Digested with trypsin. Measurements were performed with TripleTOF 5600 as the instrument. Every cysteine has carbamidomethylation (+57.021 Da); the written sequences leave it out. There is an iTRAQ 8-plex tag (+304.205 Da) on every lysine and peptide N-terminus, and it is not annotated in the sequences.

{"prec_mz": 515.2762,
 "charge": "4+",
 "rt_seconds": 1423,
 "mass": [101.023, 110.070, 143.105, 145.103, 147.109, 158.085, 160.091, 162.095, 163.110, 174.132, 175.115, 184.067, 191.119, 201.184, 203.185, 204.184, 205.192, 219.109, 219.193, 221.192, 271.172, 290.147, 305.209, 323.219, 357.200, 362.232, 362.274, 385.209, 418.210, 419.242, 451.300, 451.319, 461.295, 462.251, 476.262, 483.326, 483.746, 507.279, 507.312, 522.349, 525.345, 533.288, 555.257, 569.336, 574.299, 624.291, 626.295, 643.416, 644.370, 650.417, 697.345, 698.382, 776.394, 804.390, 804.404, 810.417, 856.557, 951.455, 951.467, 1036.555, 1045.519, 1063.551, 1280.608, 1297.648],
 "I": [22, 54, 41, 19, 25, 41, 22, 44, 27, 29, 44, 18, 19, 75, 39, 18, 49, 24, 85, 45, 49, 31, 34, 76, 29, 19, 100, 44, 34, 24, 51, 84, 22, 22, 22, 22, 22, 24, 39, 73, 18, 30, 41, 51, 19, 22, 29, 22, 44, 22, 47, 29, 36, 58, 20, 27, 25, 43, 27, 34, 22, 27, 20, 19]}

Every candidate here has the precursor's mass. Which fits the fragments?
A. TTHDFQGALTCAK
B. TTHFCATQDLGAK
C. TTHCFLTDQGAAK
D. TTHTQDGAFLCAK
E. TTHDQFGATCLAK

Pick C, TTHCFLTDQGAAK.

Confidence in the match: 99%
Ion assignments: 110.070 = imm(H) | 451.319 = y1 | 507.312 = b2 | 522.349 = y2 | 574.299 = b7-H2O++ | 644.370 = b3 | 650.417 = y4 | 776.394 = y11++ | 804.390 = b12++ | 804.404 = b4 | 951.467 = b5 | 1280.608 = b8